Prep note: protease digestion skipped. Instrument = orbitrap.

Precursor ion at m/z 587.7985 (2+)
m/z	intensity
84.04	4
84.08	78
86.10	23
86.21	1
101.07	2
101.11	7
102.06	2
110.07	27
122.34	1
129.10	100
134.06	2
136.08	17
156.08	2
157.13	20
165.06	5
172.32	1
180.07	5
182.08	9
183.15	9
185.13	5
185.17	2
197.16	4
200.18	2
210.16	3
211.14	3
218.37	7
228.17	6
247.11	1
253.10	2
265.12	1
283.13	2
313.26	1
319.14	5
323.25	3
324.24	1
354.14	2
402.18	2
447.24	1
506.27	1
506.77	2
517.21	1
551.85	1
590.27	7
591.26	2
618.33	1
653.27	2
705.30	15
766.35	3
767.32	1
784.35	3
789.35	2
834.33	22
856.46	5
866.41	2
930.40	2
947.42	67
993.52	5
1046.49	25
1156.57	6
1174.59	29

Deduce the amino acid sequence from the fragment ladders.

Precursor m/z = 587.7985, charge = 2+, neutral mass = 1173.582 Da.

y ladder as read from the C-terminus, with water plus a proton (19.018) as the base:
y1 182.08: +163.06 = Y
y2 319.14: +137.06 = H
y4 590.27: +271.13 = a gap that may be D + R (this step gives no order)
y5 705.30: +115.03 = D
y6 834.33: +129.03 = E
y7 947.42: +113.09 = L/I
y8 1046.49: +99.07 = V
Gap from the last y ion to MH+: 128.10 = K

b ladder as read from the N-terminus, with a proton (1.007) as the base:
b2 228.17: +227.16 = a gap that may be K + V (this step gives no order)
b 856.46: +628.29 = a gap (residues unknown)
b 993.52: +137.06 = H
Last b ion to whole peptide (MH+, less water): 163.06 = Y

Result: KVLED(271.13 Da)HY, incomplete where a mass is shown. L is written for L/I.

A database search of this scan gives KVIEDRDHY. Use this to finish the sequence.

The gap of 271.13 is RD, calculated 271.128.
Calculated mass 1173.578 Da; observed 1173.582 Da.

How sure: 99%
Ions assigned: y1 (182.08), y2 (319.14), y4 (590.27), y5 (705.30), y6 (834.33), y7 (947.42), y8 (1046.49), b2 (228.17), b7 (856.46), b8 (993.52), y7-NH3 (930.40), b2-H2O (210.16), b2-NH3 (211.14), b3-H2O (323.25), a1 (101.11), a2 (200.18), a3 (313.26), precursor (1174.59), int(DH) (253.10), immonium E-H2O (84.04), immonium K-NH3 (84.08), immonium L/I (86.10), immonium E (102.06), immonium H (110.07), immonium Y (136.08)